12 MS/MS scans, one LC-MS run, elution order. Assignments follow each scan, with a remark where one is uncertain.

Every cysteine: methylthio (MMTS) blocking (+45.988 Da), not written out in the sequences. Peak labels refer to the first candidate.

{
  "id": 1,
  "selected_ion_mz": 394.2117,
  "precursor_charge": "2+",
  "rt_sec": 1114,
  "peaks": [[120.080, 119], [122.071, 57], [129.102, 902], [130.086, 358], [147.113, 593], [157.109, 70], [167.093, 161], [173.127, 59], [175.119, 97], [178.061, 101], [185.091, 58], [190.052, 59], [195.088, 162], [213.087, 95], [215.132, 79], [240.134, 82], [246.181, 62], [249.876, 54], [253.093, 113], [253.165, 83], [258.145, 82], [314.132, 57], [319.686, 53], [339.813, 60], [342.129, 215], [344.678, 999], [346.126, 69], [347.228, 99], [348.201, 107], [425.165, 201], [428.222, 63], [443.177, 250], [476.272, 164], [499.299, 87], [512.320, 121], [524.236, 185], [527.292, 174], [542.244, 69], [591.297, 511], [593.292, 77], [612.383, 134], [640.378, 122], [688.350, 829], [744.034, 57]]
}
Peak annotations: 147.113 y1, 246.181 y2, 347.228 y3, 476.272 y4, 591.297 y5, 688.350 y6, 344.678 y6++, 542.244 b5, 129.102 y1-H2O, 130.086 y1-NH3, 524.236 b5-H2O, 185.091 internal PD-CO, 213.087 internal PD, 342.129 internal PDE, 346.126 internal DET, 443.177 internal PDET
Best candidate: VPDETVK
Match confidence: very high
Calculated mass: 786.4123 Da
Precursor error: -4.4 ppm

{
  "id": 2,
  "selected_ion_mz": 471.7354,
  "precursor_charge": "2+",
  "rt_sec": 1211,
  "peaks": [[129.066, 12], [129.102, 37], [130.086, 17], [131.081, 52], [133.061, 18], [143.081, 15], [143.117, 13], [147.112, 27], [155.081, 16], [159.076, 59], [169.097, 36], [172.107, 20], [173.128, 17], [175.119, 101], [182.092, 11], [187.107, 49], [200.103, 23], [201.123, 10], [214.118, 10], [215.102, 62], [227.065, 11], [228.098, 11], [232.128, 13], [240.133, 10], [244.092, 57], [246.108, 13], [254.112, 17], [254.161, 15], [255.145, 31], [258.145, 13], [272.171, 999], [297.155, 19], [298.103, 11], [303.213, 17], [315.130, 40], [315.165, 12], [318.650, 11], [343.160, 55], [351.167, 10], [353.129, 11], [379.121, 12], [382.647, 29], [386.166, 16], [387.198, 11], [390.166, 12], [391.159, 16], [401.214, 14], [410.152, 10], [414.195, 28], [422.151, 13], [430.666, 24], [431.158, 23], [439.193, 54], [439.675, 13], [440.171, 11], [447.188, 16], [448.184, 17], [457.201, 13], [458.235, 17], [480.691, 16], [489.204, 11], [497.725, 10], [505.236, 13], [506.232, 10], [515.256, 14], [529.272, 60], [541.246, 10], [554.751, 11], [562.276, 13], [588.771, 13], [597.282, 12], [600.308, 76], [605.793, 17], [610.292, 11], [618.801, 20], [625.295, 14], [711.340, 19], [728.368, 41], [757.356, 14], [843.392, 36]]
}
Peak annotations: 175.119 y1, 272.171 y2, 387.198 y3, 458.235 y4, 529.272 y5, 600.308 y6, 728.368 y7, 843.392 y8, 215.102 b2, 343.160 b3, 414.195 b4, 254.161 y2-H2O, 255.145 y2-NH3, 711.340 y7-NH3, 187.107 a2, 315.165 a3, 143.081 internal AA, 172.107 internal QA-CO, 200.103 internal QA, 214.118 internal AAA, 244.092 internal DQ, 315.130 internal DQA, 386.166 internal DQAA
Best candidate: VDQAAADPR
Match confidence: very high
Calculated mass: 941.4567 Da
Precursor error: -0.4 ppm
Organism: Marchantia polymorpha

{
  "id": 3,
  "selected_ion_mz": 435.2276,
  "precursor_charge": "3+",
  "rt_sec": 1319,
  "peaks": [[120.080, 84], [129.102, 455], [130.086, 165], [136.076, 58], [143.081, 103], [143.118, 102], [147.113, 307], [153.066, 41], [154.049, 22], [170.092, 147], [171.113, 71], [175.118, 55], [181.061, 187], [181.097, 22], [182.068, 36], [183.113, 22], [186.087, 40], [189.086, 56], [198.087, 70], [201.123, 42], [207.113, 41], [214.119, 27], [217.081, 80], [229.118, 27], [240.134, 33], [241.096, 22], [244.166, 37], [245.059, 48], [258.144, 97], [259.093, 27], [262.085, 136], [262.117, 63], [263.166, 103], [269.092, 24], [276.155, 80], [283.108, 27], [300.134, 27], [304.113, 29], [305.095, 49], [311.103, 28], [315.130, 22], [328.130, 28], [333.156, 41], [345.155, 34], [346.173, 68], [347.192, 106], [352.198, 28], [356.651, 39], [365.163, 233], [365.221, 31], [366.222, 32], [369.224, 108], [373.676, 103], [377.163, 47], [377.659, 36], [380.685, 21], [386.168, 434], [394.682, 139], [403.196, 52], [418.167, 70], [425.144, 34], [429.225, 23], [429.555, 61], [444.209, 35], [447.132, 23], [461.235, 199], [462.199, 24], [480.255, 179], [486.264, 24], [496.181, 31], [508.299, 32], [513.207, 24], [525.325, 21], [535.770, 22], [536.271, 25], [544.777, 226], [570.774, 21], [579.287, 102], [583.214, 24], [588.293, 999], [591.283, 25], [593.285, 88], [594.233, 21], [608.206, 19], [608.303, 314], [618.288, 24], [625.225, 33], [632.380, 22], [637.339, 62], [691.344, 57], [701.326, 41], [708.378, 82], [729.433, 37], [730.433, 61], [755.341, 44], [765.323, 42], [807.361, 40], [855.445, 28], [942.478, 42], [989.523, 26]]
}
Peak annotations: 175.118 y1, 369.224 y3, 525.325 y4, 263.166 y4++, 480.255 y8++, 544.777 y9++, 588.293 y10++, 352.198 y3-NH3, 508.299 y4-NH3, 637.339 y5-NH3, 708.378 y6-NH3, 855.445 y7-NH3, 942.478 y8-NH3, 535.770 y9-H2O++, 429.225 precursor-H2O+++, 429.555 precursor-NH3+++, 304.113 internal SES, 120.080 imm F, 536.271 y9-H2O++ iso1
Best candidate: KSESFAERPPR
Match confidence: very high
Calculated mass: 1302.6680 Da
Precursor error: -5.4 ppm
Probably co-isolated: NM(+15.99)FNAEK, 2+, precursor 435.19. Ions: 147.113 y1, 262.085 b2, 276.155 y2, 347.192 y3, 461.235 y4, 594.233 b5, 608.303 y5, 755.341 y6

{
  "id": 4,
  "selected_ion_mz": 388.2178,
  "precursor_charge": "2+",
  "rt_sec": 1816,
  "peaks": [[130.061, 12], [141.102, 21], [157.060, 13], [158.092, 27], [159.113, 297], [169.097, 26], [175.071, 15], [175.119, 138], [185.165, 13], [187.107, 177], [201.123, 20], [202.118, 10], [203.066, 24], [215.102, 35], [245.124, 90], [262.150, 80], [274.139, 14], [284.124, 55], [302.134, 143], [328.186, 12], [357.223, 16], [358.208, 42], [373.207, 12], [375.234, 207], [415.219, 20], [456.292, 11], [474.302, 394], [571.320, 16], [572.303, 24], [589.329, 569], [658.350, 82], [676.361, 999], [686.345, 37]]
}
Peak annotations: 175.119 y1, 262.150 y2, 375.234 y3, 474.302 y4, 589.329 y5, 676.361 y6, 187.107 b2, 302.134 b3, 158.092 y1-NH3, 245.124 y2-NH3, 357.223 y3-H2O, 358.208 y3-NH3, 456.292 y4-H2O, 571.320 y5-H2O, 572.303 y5-NH3, 658.350 y6-H2O, 169.097 b2-H2O, 284.124 b3-H2O, 159.113 a2, 274.139 a3, 175.071 internal SD-CO, 201.123 internal IS, 203.066 internal SD, 215.102 internal DV, 328.186 internal DVI, 415.219 internal SDVI
Best candidate: VSDVISR
Match confidence: very high
Calculated mass: 774.4236 Da
Precursor error: -3.2 ppm
Organism: Marchantia polymorpha

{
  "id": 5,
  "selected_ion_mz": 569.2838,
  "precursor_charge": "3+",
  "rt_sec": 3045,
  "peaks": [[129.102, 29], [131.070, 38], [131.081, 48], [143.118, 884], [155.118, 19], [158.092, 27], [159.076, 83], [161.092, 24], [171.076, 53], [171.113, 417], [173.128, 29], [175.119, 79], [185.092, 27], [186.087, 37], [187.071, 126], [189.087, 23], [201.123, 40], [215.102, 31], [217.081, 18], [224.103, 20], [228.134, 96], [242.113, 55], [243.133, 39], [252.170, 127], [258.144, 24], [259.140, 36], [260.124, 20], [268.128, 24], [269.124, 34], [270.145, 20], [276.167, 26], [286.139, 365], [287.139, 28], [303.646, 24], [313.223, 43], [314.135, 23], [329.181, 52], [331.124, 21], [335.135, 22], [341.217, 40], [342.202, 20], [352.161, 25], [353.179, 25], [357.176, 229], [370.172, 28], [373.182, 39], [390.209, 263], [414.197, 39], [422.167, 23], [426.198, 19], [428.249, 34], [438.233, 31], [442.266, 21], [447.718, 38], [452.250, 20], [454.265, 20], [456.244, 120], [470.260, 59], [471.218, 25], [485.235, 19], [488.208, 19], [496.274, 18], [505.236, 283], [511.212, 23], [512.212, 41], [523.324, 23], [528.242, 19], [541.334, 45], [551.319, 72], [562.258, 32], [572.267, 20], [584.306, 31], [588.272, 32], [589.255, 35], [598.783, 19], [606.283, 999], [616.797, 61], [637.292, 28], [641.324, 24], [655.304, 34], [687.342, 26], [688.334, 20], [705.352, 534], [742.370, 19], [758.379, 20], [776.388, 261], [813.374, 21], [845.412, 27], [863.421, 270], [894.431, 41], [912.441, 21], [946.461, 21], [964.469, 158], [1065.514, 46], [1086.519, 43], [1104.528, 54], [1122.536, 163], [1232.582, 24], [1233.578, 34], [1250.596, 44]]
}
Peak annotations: 175.119 y1, 276.167 y2, 390.209 y3, 505.236 y4, 606.283 y5, 303.646 y5++, 705.352 y6, 353.179 y6++, 776.388 y7, 863.421 y8, 964.469 y9, 1065.514 y10, 1122.536 y11, 1250.596 y12, 171.113 b2, 286.139 b3, 357.176 b4, 456.244 b5, 584.306 b6, 641.324 b7, 742.370 b8, 158.092 y1-NH3, 259.140 y2-NH3, 373.182 y3-NH3, 488.208 y4-NH3, 588.272 y5-H2O, 589.255 y5-NH3, 687.342 y6-H2O, 758.379 y7-H2O, 845.412 y8-H2O, 946.461 y9-H2O, 1104.528 y11-H2O, 1232.582 y12-H2O, 1233.578 y12-NH3, 616.797 y12-H2O++, 268.128 b3-H2O, 438.233 b5-H2O, 912.441 b10-H2O, 143.118 a2, 258.144 a3, 329.181 a4, 428.249 a5, 131.081 internal GT-CO, 159.076 internal GT, 161.092 internal TS-CO, 171.076 internal TS-H2O, 173.128 internal VT-CO, 186.087 internal QG, 187.071 internal DA, 189.087 internal TS, 201.123 internal VT, 215.102 internal VD, 217.081 internal TD, 228.134 internal VQ, 242.113 internal GTT-H2O, 260.124 internal GTT, 331.124 internal TDN, 414.197 internal DAVQ
Best candidate: AVDAVQGTTSAVTDNTR
Match confidence: very high
Calculated mass: 1704.8279 Da
Precursor error: +1.0 ppm
Organism: Marchantia polymorpha

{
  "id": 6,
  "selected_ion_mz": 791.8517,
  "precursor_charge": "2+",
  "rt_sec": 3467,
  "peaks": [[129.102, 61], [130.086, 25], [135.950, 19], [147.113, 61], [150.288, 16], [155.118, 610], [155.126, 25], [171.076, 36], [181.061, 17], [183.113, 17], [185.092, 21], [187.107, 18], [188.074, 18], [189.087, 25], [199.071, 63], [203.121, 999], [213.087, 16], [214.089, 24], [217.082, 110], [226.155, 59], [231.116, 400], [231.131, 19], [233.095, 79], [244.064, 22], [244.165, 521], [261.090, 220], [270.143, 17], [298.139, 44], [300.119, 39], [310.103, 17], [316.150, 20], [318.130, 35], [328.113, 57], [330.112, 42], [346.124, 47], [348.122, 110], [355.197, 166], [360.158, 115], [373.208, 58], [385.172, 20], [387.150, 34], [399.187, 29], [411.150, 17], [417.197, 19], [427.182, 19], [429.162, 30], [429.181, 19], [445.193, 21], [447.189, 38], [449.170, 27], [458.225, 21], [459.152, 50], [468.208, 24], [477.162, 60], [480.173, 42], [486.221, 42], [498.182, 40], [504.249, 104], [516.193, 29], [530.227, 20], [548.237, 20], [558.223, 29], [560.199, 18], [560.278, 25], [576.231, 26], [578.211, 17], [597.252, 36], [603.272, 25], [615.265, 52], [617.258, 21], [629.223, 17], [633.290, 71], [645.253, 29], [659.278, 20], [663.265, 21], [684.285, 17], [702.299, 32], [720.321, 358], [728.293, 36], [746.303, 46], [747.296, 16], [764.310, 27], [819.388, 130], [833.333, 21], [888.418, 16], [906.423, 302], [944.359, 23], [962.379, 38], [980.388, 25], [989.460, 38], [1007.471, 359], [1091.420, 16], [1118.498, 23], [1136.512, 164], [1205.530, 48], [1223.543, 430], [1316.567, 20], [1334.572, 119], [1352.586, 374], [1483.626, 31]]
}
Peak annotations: 147.113 y1, 244.165 y2, 373.208 y3, 504.249 y4, 633.290 y5, 720.321 y6, 819.388 y7, 906.423 y8, 1007.471 y9, 1136.512 y10, 1223.543 y11, 1352.586 y12, 1483.626 y13, 231.116 b2, 360.158 b3, 447.189 b4, 576.231 b5, 764.310 b7, 129.102 y1-H2O, 130.086 y1-NH3, 226.155 y2-H2O, 355.197 y3-H2O, 888.418 y8-H2O, 989.460 y9-H2O, 1118.498 y10-H2O, 1205.530 y11-H2O, 603.272 y11-H2O++, 1334.572 y12-H2O, 429.181 b4-H2O, 558.223 b5-H2O, 746.303 b7-H2O, 203.121 a2, 548.237 a5, 171.076 internal TS-H2O, 187.107 internal SV, 189.087 internal TS, 199.071 internal ES-H2O, 217.082 internal ES, 233.095 internal ME-CO, 261.090 internal ME, 298.139 internal VSE-H2O, 300.119 internal SET-H2O, 316.150 internal VSE, 318.130 internal SET, 328.113 internal ESE-H2O, 330.112 internal MES-H2O, 346.124 internal ESE, 348.122 internal MES, 417.197 internal ETSV, 477.162 internal MESE
Best candidate: VMESETSVSEMEPK
Match confidence: very high
Calculated mass: 1581.6902 Da
Precursor error: -0.9 ppm
Organism: Marchantia polymorpha

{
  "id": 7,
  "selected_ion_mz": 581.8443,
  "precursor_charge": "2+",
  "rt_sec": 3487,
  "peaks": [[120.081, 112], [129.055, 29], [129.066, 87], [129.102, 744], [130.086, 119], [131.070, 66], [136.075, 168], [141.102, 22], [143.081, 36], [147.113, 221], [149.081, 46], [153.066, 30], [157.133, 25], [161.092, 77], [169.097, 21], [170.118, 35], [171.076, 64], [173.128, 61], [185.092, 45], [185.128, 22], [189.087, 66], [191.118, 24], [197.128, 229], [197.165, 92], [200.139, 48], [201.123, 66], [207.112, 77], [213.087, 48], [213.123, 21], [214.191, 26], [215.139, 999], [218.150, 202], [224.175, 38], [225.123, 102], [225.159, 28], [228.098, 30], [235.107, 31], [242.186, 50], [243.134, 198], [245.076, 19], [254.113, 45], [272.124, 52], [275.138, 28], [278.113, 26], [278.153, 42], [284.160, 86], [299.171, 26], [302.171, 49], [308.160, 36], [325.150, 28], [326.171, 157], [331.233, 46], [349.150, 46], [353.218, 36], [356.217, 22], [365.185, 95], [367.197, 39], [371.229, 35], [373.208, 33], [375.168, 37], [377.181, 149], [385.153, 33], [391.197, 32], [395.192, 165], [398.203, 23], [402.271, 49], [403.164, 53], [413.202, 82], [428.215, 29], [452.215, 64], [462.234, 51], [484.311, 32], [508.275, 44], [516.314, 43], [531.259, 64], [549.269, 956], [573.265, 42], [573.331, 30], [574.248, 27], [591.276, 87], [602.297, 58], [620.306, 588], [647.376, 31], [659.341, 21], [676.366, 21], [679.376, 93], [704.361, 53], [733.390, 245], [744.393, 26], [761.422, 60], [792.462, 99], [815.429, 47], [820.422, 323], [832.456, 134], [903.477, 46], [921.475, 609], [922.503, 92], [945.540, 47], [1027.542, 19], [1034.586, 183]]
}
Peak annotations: 147.113 y1, 218.150 y2, 331.233 y3, 402.271 y4, 516.314 y5, 679.376 y6, 792.462 y7, 1034.586 y9, 242.186 b2, 371.229 b3, 484.311 b4, 647.376 b5, 761.422 b6, 832.456 b7, 945.540 b8, 129.102 y1-H2O, 130.086 y1-NH3, 200.139 y2-H2O, 201.123 y2-NH3, 224.175 b2-H2O, 225.159 b2-NH3, 353.218 b3-H2O, 744.393 b6-NH3, 815.429 b7-NH3, 214.191 a2, 573.331 precursor-NH3++, 136.075 imm Y
Best candidate: KIELYNAIAK
Match confidence: low
Alternative assignments: KLELYNAIAK (low)
Mass alone cannot separate the I and L versions.
Probably co-isolated: EITSLAPSSMK, 2+, precursor 582.30. Ions: 243.134 b2, 278.153 y2, 365.185 y3, 452.215 y4, 549.269 y5, 620.306 y6, 733.390 y7, 820.422 y8, 921.475 y9

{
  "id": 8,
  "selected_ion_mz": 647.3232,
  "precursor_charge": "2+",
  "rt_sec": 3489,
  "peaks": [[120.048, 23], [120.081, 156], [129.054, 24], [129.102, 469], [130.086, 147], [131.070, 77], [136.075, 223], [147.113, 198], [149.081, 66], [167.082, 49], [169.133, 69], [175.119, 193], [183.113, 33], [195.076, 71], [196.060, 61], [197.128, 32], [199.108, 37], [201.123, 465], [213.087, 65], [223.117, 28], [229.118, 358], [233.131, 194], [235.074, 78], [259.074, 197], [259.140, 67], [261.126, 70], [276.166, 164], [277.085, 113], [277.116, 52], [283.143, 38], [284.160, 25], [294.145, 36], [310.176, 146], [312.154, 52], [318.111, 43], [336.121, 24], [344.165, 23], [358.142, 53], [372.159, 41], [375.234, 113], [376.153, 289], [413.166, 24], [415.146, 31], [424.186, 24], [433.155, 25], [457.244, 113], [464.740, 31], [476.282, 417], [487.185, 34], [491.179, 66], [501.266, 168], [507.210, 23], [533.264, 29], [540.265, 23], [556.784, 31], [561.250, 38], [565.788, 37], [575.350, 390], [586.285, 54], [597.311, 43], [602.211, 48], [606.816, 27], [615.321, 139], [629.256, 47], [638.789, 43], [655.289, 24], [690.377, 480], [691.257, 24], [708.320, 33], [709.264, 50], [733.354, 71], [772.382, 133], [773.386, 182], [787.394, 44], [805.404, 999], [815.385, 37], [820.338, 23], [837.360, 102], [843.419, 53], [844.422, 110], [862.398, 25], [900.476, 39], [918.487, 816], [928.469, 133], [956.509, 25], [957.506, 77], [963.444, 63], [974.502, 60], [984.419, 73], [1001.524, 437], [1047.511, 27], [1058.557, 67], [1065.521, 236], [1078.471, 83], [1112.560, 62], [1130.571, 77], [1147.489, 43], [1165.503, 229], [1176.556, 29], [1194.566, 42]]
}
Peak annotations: 175.119 y1, 276.166 y2, 375.234 y3, 476.282 y4, 575.350 y5, 690.377 y6, 805.404 y7, 918.487 y8, 1065.521 y9, 533.264 y9++, 1194.566 y10, 229.118 b2, 376.153 b3, 259.140 y2-NH3, 787.394 y7-H2O, 900.476 y8-H2O, 1001.524 y9-CH4SO, 1047.511 y9-H2O, 501.266 y9-CH4SO++, 1130.571 y10-CH4SO, 1176.556 y10-H2O, 312.154 b3-CH4SO, 358.142 b3-H2O, 540.265 b5-CH4SO, 655.289 b6-CH4SO, 201.123 a2, 615.321 precursor-CH4SO++, 233.131 internal M(+15.99)L-CO, 259.074 internal EM(+15.99)-H2O, 261.126 internal M(+15.99)L, 277.085 internal EM(+15.99), 491.179 internal M(+15.99)LDD
Best candidate: VEM(+15.99)LDDVTVTR
Match confidence: very high
Calculated mass: 1292.6282 Da
Precursor error: +2.8 ppm
Organism: Marchantia polymorpha
Probably co-isolated: KSDTEFEFYK, 2+, precursor 647.30. Ions: 147.113 y1, 310.176 y2, 457.244 y3, 561.250 b5, 586.285 y4, 708.320 b6, 733.354 y5, 837.360 b7, 862.398 y6, 963.444 y7, 1078.471 y8, 1147.489 b9, 1165.503 y9

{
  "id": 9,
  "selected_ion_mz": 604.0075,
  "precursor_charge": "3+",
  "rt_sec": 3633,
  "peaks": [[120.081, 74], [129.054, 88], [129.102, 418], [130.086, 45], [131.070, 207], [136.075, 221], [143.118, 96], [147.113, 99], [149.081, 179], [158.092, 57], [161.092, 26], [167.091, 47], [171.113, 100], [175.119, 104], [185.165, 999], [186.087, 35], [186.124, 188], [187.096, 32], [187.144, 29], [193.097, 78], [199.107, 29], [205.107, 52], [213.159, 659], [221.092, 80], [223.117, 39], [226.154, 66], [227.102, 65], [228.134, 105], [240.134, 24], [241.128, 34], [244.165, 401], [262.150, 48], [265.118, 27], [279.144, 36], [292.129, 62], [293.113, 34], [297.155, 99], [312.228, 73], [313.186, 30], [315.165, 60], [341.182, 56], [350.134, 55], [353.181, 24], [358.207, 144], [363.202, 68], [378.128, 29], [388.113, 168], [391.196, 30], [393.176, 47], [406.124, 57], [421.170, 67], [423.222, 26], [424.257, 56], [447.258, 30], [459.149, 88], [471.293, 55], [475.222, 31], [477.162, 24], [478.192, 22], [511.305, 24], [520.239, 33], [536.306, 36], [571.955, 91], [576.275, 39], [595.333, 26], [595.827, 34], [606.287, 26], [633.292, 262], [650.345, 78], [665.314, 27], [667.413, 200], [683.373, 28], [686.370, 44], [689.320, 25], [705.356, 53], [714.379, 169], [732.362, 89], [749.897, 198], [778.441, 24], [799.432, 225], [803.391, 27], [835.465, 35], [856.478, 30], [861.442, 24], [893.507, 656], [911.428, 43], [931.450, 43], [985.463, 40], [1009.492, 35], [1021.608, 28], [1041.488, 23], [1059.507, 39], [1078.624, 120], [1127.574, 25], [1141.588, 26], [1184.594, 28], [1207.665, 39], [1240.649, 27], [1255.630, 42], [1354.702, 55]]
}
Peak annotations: 147.113 y1, 244.165 y2, 358.207 y3, 471.293 y4, 667.413 y6, 893.507 y8, 447.258 y8++, 1021.608 y9, 511.305 y9++, 1078.624 y10, 1207.665 y11, 714.379 y13++, 749.897 y14++, 799.432 y15++, 213.159 b2, 312.228 b3, 1240.649 b12, 129.102 y1-H2O, 130.086 y1-NH3, 226.154 y2-H2O, 341.182 y3-NH3, 778.441 y7-H2O, 595.333 y11-H2O++, 595.827 y11-NH3++, 185.165 a2, 143.118 internal VA-CO, 171.113 internal VA, 186.124 internal GK, 193.097 internal GY-CO, 199.107 internal PE-CO, 221.092 internal GY, 227.102 internal PE, 228.134 internal LN, 265.118 internal YE-CO, 292.129 internal AGY, 293.113 internal YE, 297.155 internal EGK-H2O, 315.165 internal EGK, 350.134 internal GYE, 391.196 internal VAGY, 421.170 internal AGYE, 423.222 internal PEPV, 424.257 internal PVLN, 536.306 internal PEPVL, 136.075 imm Y
Best candidate: VIVAGYEGKPEPVLNPK
Match confidence: very high
Calculated mass: 1809.0036 Da
Precursor error: -1.6 ppm

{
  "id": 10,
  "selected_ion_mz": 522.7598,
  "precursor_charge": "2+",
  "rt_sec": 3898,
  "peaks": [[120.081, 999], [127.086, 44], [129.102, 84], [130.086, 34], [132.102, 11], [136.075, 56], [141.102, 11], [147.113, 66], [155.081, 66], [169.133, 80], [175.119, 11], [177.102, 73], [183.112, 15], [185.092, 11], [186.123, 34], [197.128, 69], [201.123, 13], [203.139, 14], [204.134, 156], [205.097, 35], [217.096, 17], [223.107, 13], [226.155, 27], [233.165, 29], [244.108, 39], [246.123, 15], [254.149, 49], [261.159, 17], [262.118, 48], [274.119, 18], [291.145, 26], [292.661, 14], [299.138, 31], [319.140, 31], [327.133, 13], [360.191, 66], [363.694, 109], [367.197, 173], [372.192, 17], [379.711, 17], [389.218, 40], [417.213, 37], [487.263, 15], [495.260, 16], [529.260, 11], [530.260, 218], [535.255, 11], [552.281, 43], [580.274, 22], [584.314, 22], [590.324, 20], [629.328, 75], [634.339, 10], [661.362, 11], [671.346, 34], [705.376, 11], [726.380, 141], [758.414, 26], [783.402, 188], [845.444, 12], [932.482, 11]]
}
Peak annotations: 147.113 y1, 204.134 y2, 367.197 y3, 530.260 y4, 629.328 y5, 726.380 y6, 363.694 y6++, 783.402 y7, 262.118 b3, 319.140 b4, 129.102 y1-H2O, 130.086 y1-NH3, 186.123 y2-H2O, 244.108 b3-H2O, 291.145 a4, 127.086 internal GP-CO, 155.081 internal GP, 169.133 internal PV-CO, 177.102 internal GF-CO, 197.128 internal PV, 205.097 internal GF, 254.149 internal GPV, 299.138 internal YY-CO, 327.133 internal YY, 360.191 internal PVY, 417.213 internal GPVY, 580.274 internal PVYYG, 120.081 imm F, 136.075 imm Y
Best candidate: GGFGPVYYGK
Match confidence: very high
Calculated mass: 1043.5076 Da
Precursor error: -2.5 ppm

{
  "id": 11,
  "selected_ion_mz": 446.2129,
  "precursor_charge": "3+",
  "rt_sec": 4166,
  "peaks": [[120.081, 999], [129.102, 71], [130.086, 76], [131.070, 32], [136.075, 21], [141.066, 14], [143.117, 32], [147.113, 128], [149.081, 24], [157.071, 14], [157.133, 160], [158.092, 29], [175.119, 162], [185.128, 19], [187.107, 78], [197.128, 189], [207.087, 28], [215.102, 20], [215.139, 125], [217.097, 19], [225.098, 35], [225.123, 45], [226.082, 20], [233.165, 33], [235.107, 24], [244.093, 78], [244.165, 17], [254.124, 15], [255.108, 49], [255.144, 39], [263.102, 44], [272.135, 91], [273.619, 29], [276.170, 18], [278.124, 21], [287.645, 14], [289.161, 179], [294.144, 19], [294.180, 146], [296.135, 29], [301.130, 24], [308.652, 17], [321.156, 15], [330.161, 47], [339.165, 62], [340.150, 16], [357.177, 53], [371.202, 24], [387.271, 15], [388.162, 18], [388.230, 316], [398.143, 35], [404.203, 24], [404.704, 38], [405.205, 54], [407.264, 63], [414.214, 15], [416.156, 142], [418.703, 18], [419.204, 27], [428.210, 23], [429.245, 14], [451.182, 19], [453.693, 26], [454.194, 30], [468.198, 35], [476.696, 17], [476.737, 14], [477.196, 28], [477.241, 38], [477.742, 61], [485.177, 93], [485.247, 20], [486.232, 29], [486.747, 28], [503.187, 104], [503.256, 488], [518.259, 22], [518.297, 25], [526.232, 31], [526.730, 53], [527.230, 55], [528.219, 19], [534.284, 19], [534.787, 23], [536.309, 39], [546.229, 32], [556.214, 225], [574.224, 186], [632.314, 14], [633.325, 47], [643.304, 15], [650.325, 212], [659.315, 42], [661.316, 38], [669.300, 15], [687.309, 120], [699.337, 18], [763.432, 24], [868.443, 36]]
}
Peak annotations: 175.119 y1, 289.161 y2, 388.230 y3, 503.256 y4, 650.325 y5, 416.156 b3, 503.187 b4, 574.224 b5, 687.309 b6, 158.092 y1-NH3, 272.135 y2-NH3, 371.202 y3-NH3, 485.247 y4-H2O, 486.232 y4-NH3, 632.314 y5-H2O, 398.143 b3-H2O, 485.177 b4-H2O, 556.214 b5-H2O, 669.300 b6-H2O, 388.162 a3, 546.229 a5, 659.315 a6, 157.133 internal AL-CO, 185.128 internal AL, 187.107 internal DV-CO, 207.087 internal HS-H2O, 215.102 internal DV, 225.098 internal HS, 235.107 internal FD-CO, 263.102 internal FD, 278.124 internal HSA-H2O, 296.135 internal HSA, 301.130 internal YH, 120.081 imm F, 136.075 imm Y
Best candidate: DYHSALFDVNR
Match confidence: very high
Calculated mass: 1335.6208 Da
Precursor error: -2.9 ppm
Organism: Marchantia polymorpha

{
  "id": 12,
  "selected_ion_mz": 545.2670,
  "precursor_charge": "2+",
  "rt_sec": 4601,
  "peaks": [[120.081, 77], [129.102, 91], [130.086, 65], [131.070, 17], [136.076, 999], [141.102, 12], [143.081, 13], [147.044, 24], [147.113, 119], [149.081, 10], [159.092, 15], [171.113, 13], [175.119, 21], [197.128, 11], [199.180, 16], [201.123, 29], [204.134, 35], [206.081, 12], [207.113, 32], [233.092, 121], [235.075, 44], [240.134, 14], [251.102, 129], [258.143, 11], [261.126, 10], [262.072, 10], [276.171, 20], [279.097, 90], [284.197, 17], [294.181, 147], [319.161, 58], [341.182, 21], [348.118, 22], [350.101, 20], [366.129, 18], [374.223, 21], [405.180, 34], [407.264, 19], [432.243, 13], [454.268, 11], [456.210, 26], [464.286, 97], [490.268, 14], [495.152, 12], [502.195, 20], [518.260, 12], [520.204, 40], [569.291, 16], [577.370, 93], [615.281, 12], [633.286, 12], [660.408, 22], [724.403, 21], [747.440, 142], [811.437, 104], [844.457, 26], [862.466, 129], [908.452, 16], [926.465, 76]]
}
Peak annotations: 147.113 y1, 294.181 y2, 407.264 y3, 464.286 y4, 577.370 y5, 724.403 y6, 811.437 y7, 926.465 y8, 279.097 b2, 366.129 b3, 129.102 y1-H2O, 130.086 y1-NH3, 276.171 y2-H2O, 660.408 y6-CH4SO, 747.440 y7-CH4SO, 862.466 y8-CH4SO, 908.452 y8-H2O, 348.118 b3-H2O, 495.152 b4-H2O, 251.102 a2, 171.113 internal LG, 235.075 internal SM(+15.99), 261.126 internal M(+15.99)L, 284.197 internal LGI, 350.101 internal DSM(+15.99), 405.180 internal SM(+15.99)LG, 120.081 imm F, 136.076 imm Y
Best candidate: YDSM(+15.99)LGIFK
Match confidence: very high
Calculated mass: 1088.5212 Da
Precursor error: -1.6 ppm
Organism: Marchantia polymorpha

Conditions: Source species: Marchantia polymorpha. Protease used: trypsin. The measurements used Orbitrap Exploris 480 as the mass spectrometer and HCD for fragmentation.